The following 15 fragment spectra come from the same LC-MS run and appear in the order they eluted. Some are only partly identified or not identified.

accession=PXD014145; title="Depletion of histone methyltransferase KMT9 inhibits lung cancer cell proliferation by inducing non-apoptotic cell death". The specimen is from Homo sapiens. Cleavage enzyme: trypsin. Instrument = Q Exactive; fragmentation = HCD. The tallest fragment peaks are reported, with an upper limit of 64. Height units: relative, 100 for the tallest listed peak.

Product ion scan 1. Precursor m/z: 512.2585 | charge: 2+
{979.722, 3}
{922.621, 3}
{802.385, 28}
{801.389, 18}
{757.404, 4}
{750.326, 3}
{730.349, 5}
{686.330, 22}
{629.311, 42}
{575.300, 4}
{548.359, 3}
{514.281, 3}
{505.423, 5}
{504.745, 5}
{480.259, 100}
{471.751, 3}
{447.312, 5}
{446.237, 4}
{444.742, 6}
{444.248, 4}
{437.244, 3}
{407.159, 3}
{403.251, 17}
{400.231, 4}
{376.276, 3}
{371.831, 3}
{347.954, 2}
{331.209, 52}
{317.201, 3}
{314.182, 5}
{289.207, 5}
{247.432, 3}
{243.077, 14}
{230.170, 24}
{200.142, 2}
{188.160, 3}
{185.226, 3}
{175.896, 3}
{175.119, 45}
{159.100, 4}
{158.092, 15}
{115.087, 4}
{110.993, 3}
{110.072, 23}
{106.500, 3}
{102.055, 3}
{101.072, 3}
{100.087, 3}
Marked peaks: nothing assigned
Proposed peptide: no peptide assigned

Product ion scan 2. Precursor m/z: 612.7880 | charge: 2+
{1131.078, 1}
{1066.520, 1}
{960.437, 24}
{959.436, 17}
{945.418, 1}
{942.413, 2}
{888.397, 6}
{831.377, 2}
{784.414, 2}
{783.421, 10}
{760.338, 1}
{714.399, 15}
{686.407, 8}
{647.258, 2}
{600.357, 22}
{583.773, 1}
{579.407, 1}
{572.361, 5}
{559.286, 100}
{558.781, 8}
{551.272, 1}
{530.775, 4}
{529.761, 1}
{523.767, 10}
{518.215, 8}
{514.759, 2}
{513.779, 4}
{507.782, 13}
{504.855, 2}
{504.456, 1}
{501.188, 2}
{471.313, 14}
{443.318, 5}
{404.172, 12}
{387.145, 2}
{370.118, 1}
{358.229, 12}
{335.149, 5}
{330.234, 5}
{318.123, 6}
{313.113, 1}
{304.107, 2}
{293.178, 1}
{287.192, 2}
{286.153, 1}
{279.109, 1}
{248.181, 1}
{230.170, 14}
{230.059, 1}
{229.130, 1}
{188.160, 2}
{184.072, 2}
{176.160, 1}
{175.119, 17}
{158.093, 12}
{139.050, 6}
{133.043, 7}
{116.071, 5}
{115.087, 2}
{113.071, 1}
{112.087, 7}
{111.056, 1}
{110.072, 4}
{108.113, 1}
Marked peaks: nothing assigned
Proposed peptide: no peptide assigned

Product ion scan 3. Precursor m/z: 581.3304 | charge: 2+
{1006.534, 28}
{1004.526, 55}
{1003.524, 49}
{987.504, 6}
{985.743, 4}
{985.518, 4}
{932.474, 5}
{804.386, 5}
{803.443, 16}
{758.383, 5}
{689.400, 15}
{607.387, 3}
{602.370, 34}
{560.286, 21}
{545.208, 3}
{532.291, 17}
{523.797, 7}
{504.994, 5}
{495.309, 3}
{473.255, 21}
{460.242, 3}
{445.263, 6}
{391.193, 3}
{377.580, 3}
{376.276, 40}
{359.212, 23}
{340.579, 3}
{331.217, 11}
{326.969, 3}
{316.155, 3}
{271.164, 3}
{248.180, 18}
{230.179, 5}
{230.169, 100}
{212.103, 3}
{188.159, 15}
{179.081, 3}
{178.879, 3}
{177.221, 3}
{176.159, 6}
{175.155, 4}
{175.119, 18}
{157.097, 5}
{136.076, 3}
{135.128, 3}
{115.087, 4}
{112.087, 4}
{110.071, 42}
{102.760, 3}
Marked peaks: nothing assigned
Proposed peptide: unassigned

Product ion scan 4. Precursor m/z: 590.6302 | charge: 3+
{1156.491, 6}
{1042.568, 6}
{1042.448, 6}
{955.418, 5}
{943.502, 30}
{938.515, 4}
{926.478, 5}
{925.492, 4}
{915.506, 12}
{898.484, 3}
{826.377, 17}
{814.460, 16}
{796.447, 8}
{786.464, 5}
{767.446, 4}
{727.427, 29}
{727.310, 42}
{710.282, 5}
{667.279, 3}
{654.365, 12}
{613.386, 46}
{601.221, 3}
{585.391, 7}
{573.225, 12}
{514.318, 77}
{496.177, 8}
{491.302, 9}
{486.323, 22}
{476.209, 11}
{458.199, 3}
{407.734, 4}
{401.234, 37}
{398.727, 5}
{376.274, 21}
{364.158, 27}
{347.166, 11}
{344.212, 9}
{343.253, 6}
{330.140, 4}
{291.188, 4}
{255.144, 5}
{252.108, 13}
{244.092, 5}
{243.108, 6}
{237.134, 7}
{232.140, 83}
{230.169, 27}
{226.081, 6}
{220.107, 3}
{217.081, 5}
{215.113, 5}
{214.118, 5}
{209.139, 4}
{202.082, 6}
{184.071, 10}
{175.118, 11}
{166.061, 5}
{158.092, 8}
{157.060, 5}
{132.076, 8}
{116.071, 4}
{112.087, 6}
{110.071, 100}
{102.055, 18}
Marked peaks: nothing assigned
Proposed peptide: unknown

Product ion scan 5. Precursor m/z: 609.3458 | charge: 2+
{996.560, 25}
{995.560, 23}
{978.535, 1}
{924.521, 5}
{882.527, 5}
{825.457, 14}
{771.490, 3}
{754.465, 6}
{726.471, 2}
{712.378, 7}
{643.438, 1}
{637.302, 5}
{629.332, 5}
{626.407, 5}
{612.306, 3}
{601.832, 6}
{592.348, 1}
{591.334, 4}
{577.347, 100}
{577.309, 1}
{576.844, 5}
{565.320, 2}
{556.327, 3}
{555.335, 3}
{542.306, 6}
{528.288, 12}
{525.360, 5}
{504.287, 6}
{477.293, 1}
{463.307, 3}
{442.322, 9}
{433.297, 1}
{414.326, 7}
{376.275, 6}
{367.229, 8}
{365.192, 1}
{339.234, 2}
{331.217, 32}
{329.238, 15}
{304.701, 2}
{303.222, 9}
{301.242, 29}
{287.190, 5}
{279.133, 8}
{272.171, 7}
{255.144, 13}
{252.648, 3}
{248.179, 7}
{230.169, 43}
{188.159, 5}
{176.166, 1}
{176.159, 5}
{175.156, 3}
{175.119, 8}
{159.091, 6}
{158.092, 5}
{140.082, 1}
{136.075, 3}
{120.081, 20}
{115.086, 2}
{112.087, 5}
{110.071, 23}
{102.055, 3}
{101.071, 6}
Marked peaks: nothing assigned
Proposed peptide: no peptide assigned

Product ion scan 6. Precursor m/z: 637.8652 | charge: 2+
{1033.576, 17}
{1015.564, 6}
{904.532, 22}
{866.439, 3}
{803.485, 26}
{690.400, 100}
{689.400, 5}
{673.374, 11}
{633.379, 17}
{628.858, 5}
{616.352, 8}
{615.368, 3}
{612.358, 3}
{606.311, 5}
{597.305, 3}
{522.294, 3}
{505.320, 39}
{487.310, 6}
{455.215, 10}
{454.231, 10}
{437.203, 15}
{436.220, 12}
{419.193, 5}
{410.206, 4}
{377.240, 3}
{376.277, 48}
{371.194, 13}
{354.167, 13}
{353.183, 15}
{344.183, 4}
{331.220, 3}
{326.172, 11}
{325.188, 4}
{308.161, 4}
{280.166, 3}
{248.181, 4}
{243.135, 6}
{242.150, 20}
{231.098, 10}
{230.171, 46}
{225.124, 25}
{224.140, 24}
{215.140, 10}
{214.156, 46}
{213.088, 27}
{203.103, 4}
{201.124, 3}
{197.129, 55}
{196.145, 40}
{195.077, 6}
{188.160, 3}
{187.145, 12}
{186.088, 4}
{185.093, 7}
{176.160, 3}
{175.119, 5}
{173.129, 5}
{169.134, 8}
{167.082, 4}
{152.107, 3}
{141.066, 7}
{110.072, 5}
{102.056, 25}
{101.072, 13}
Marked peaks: nothing assigned
Proposed peptide: unassigned

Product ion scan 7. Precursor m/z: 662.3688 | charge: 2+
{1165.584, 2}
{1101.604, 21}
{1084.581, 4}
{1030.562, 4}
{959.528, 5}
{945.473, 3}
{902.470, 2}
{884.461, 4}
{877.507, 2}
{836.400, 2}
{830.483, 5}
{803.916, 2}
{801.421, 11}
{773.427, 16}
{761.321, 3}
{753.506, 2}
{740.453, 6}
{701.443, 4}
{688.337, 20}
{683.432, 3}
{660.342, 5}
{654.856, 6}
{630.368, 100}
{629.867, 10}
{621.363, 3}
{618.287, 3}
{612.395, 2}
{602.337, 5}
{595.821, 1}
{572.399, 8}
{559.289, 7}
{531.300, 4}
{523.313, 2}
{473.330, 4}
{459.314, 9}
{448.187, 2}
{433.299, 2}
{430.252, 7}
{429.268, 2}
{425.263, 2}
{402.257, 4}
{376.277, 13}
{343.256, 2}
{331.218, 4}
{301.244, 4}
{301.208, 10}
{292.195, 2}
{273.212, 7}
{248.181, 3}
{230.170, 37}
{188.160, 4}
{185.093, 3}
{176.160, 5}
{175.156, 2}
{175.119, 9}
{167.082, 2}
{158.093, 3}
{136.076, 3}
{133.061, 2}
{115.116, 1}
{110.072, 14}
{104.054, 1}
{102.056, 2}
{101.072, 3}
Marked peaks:
102.056  imm E
104.054  imm M
230.170  intact tag
273.212  a1
301.208  b1
376.277  y1
402.257  a2
430.252  b2
459.314  y2-CH4SO
523.313  y2
531.300  a3
559.289  b3
572.399  y3-CH4SO
630.368  precursor-CH4SO(2+)
660.342  a4
688.337  b4
701.443  y4-CH4SO
773.427  a5
801.421  b5
830.483  y5-CH4SO
884.461  b6-CH4SO
959.528  y6-CH4SO
Proposed peptide: (tmt)-AEEEIM(ox)K(tmt) (confidence 80%); or something unlisted (confidence 20%)

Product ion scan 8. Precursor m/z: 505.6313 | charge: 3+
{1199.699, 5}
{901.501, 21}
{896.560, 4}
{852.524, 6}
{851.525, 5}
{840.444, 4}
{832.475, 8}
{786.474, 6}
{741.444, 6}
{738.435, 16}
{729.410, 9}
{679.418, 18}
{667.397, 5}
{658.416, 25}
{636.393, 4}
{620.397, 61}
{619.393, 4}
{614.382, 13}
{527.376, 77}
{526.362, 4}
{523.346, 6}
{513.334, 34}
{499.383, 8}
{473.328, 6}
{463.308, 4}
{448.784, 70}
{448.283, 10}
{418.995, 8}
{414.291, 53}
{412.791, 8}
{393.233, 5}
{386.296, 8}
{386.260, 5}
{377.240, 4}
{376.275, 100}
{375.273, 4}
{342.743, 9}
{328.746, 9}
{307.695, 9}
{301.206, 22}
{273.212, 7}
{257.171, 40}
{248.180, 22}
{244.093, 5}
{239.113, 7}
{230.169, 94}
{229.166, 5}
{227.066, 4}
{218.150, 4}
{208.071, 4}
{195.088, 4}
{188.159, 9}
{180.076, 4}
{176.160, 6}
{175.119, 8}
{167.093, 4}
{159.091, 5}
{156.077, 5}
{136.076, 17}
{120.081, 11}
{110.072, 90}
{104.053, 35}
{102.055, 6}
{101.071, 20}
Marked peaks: nothing assigned
Proposed peptide: unassigned

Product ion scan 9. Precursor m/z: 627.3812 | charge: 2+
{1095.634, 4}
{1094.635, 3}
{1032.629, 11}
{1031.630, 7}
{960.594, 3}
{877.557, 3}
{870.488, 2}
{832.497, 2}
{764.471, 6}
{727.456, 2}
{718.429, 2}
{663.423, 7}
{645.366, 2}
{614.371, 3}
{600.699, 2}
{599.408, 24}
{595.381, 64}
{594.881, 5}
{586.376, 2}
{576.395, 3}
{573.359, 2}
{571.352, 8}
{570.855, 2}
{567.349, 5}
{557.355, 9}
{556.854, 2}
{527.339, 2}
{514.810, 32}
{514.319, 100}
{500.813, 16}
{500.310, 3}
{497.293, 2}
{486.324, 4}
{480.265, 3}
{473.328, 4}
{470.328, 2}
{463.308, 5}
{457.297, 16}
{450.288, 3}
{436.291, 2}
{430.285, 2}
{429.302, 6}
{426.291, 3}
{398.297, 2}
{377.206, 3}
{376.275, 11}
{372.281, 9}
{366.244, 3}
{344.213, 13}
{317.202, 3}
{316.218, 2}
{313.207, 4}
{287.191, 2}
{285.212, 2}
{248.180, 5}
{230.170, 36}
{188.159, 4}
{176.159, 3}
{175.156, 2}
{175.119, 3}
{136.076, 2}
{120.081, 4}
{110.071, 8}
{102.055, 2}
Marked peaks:
230.170  intact tag
376.275  y1
377.206  b1
426.291  b2-CH4SO
463.308  y2
527.339  b3-CH4SO
576.395  y3
595.381  precursor-CH4SO(2+)
614.371  b4-CH4SO
663.423  y4
727.456  b5-CH4SO
764.471  y5
877.557  y6
Proposed peptide: (tmt)-M(ox)ITSLSK(tmt) (confidence 90%)
Backbone bonds with an ion: 6 of 6
Organism: Homo sapiens
Order not shown by the fragments: none

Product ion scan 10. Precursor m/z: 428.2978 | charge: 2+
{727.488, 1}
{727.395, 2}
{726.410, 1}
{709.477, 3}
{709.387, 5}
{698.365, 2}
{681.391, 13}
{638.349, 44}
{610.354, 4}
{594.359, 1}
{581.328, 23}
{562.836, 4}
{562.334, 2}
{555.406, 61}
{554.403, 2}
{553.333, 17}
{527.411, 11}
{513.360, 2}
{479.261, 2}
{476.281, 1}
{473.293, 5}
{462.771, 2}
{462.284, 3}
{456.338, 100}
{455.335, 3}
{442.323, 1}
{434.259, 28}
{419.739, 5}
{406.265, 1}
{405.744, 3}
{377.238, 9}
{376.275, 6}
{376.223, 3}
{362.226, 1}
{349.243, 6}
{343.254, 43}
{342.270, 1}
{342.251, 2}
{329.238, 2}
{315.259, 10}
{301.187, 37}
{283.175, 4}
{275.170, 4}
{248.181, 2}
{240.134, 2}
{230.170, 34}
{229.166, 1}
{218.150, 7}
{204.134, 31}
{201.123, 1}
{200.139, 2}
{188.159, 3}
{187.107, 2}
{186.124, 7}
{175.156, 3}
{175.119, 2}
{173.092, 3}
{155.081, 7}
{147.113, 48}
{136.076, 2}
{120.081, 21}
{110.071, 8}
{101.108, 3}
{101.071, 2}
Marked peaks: nothing assigned
Proposed peptide: unknown

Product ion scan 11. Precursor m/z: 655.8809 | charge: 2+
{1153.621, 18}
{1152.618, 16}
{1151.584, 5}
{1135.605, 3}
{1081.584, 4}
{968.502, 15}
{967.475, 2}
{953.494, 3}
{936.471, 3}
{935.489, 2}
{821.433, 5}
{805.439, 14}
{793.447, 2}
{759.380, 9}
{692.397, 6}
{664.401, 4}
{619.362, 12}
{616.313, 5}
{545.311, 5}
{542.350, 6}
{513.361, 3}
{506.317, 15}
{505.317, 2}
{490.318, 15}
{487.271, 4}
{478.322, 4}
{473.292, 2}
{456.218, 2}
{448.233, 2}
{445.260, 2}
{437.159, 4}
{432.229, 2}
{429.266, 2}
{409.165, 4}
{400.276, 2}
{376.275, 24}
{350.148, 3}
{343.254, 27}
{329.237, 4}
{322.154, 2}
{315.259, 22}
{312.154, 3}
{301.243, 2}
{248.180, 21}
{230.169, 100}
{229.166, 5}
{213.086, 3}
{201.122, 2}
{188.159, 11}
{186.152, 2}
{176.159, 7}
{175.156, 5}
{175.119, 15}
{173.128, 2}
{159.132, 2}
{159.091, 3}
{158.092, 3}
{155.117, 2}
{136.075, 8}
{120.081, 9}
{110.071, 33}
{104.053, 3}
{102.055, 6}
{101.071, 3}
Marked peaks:
136.075  imm Y
159.091  imm W
230.169  intact tag
315.259  a1
343.254  b1
376.275  y1
478.322  a2
506.317  b2
545.311  y3-NH3
619.362  y4
664.401  a3
692.397  b3
805.439  y5
935.489  b6
968.502  y6
Proposed peptide: (tmt)-IYWGDAK(tmt) (confidence 35%); or (tmt)-LYWGDAK(tmt) (confidence 5%); or something unlisted (confidence 60%)
I/L variants: identical fragment masses.

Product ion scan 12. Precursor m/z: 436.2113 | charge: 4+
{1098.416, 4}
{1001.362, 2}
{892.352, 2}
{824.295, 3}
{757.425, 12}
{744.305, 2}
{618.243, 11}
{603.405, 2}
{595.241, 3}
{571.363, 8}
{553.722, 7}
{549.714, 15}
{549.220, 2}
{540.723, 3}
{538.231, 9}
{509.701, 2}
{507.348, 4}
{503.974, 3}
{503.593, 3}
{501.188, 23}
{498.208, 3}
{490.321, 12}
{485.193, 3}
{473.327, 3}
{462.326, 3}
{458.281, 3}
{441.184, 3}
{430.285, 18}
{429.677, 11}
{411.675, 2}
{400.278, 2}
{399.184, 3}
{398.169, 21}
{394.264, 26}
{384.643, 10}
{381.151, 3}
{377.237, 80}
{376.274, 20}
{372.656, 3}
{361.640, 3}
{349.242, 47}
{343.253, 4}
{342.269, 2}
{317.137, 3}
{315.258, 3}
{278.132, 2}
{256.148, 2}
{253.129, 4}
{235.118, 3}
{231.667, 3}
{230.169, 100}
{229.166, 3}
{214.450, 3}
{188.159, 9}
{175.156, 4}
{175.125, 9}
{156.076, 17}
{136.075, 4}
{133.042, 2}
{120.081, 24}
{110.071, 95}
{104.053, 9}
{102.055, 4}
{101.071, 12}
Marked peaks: nothing assigned
Proposed peptide: unknown

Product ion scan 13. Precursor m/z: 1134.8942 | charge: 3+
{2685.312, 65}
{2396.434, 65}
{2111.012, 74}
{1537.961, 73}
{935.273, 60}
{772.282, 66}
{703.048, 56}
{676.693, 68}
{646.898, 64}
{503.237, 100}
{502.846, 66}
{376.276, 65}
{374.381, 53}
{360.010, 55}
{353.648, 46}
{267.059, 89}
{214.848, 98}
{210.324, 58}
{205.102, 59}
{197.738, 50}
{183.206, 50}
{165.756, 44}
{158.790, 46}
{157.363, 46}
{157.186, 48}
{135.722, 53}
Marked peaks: nothing assigned
Proposed peptide: unidentified

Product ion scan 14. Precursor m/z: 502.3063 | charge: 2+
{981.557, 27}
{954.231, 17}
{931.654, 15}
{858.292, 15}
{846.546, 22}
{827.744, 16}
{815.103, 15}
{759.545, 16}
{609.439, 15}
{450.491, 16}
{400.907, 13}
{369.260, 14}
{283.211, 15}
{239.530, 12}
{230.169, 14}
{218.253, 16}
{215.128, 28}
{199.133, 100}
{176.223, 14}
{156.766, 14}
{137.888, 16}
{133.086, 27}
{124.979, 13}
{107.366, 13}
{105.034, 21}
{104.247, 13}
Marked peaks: nothing assigned
Proposed peptide: unknown

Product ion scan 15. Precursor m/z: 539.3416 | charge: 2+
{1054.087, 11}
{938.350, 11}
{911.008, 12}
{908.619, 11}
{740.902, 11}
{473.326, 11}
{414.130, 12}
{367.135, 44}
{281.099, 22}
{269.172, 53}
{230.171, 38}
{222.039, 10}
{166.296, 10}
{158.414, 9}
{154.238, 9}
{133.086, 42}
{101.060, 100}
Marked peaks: nothing assigned
Proposed peptide: unassigned